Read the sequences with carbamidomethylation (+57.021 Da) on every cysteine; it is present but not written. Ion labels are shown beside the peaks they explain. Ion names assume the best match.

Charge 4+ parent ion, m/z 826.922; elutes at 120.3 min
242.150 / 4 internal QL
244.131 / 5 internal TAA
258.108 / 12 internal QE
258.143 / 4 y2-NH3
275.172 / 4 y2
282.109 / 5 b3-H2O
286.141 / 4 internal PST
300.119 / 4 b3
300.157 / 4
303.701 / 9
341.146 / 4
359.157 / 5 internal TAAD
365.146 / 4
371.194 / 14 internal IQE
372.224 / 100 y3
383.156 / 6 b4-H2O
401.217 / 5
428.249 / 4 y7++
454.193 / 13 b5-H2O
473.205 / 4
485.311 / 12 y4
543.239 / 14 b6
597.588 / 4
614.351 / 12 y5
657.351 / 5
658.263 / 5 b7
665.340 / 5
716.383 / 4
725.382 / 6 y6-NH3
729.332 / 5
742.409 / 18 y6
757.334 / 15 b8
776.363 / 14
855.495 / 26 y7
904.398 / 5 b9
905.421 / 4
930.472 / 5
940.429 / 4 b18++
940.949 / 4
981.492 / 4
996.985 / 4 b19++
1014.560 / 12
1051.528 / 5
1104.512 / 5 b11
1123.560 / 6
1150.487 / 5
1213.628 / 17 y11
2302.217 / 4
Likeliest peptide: DPSTAADVFSLPHDQLGQLVDSGVIQEIPQK - 99%
Modifications: none
Formula: C145H230N38O50
Share of listed intensity explained: 74%
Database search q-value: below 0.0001
Protein: Maltose/maltodextrin ABC transporter, sugar-binding protein MalX (malX, Q8DT28)
Protein positions: 83-113
Protein's organism: Streptococcus mutans
Stretches of unproven order: D1-S3, T4-A6, S10-L11, P12-Q18, D21-V24, Q30-K31

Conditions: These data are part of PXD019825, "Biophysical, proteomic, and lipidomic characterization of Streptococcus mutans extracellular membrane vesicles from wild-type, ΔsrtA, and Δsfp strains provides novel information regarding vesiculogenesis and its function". Sample origin: Streptococcus mutans serotype C. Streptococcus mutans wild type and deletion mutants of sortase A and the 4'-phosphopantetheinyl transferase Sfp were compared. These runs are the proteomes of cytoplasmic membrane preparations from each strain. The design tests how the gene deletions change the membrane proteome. The digest was prepared with trypsin. Analysis was carried out on Q Exactive HF.